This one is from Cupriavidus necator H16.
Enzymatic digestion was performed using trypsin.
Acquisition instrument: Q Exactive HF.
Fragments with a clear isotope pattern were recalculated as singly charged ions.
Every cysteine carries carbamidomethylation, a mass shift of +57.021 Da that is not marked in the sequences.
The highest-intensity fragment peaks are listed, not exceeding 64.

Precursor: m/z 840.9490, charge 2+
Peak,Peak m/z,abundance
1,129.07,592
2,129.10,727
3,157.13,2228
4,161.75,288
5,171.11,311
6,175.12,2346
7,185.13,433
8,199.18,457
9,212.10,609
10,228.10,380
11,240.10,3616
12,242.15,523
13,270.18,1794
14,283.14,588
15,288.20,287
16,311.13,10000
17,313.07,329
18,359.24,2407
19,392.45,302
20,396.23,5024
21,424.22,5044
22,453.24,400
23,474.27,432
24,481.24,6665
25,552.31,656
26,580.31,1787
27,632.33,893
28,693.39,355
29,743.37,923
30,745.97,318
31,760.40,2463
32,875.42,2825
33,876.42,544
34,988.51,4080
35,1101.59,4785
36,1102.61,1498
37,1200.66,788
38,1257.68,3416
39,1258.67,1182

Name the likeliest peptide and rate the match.
[Gln->pyro-Glu]-QQAIGVLIDQGTDALR (prob. 0.99)

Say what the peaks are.
  311.13 b3
  481.24 b5
  424.22 b4
  396.23 a4
  1101.59 y10
  988.51 y9
  240.10 b2
  1257.68 y12
  875.42 y8
  760.40 y7
  359.24 y3
  175.12 y1
  157.13 internal AI-28
  270.18 internal IGV
  580.31 b6
  743.37 y7-17
  632.33 y6
  1200.66 y11
  552.31 a6
  212.10 a2
  283.14 a3
  242.15 internal AIG
  185.13 internal AI
  474.27 y4
  453.24 a5
  693.39 b7
  171.11 internal IG
  288.20 y2